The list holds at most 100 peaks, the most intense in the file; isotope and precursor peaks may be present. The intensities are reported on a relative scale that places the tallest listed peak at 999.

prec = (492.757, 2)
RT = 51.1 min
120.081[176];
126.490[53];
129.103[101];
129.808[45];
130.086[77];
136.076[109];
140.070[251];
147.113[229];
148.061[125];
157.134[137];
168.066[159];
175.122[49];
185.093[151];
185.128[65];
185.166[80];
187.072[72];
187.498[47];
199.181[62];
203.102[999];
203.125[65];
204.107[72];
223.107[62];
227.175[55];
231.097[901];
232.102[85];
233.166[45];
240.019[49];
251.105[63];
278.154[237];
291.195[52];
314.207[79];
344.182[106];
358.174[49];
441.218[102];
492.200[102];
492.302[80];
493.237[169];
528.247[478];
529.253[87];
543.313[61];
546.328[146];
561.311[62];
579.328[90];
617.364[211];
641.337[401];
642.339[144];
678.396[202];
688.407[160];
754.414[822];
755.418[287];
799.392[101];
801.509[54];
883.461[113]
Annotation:
- 147.11: y1 +K
- 278.15: y2 +M
- 441.22: y3 +Y
- 528.25: y4 +S
- 641.34: y5 +L
- 754.41: y6 +L
- 883.46: y7 +E
- 231.10: b2 +TE
- 344.18: b3 +L
- 129.10: y1-H2O
- 130.09: y1-NH3
- 203.10: a2
- 199.18: internal-LL-CO
- 223.11: internal-SY-CO
- 227.18: internal-LL
- 251.11: internal-SY
- 314.21: internal-LLS
- 136.08: Y immonium
- 204.11: a2 isotope
- 232.10: b2 isotope
- 529.25: y4 isotope
- 642.34: y5 isotope
- 755.42: y6 isotope
Top candidate: TELLSYMK (99%)
Monoisotopic mass: 983.4998 Da
Bond coverage: 7 of 7
Protein's organism: Aspergillus oryzae
Order not fixed by the main ion series: none
Probable second peptide in the scan: QHLSIVLAAGQTIK/3 at m/z 493.63, with y5 546.33, b5 579.33, y6 617.36, b6 678.40

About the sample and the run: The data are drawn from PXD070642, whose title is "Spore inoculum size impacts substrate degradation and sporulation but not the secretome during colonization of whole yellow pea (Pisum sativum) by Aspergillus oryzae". The study covers Lathyrus oleraceus and Aspergillus oryzae RIB40. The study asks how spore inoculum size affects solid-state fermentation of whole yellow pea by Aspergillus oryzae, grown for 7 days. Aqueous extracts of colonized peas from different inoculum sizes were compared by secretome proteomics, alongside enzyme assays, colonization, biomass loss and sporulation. Digestion of the proteins employed trypsin. Acquisition instrument: Orbitrap Exploris 480.